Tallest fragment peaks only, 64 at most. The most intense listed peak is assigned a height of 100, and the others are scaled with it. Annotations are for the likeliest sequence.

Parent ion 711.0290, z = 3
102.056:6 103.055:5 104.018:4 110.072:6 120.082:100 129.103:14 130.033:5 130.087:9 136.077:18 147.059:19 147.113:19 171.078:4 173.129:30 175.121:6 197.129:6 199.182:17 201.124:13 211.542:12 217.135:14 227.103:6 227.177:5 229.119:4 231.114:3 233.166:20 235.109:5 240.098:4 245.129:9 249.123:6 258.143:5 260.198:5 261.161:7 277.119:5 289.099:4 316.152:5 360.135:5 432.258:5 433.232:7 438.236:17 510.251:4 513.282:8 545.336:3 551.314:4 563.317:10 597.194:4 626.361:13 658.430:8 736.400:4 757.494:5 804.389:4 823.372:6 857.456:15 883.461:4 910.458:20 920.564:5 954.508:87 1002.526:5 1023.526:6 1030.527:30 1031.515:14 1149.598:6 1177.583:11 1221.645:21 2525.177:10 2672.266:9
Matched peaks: 175.12 (y1 +R), 563.32 (y5), 857.46 (y7 +FF), 954.51 (y8 +P), 513.28 (b4), 626.36 (b5 +I), 1030.53 (b9), 1177.58 (b10 +F), 245.13 (y2-NH3), 883.46 (b8-H2O), 1002.53 (a9), 1149.60 (a10), 102.06 (imm(E)), 120.08 (imm(F))
Peptide candidates:
1. RENLISTSEFPFFSLTSR (0.90)
Modified residues: none
Molecular formula: C96H147N25O30
Error: -4.4 ppm
Intensity explained: 41%
Bond coverage: 7 of 17
Neutral mass: 2130.065 Da

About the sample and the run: organism=Bacillus subtilis subsp. subtilis str. 168. Recorded for this sample: strain: 168. Peptides were produced with trypsin as the protease. These spectra were measured on Q Exactive.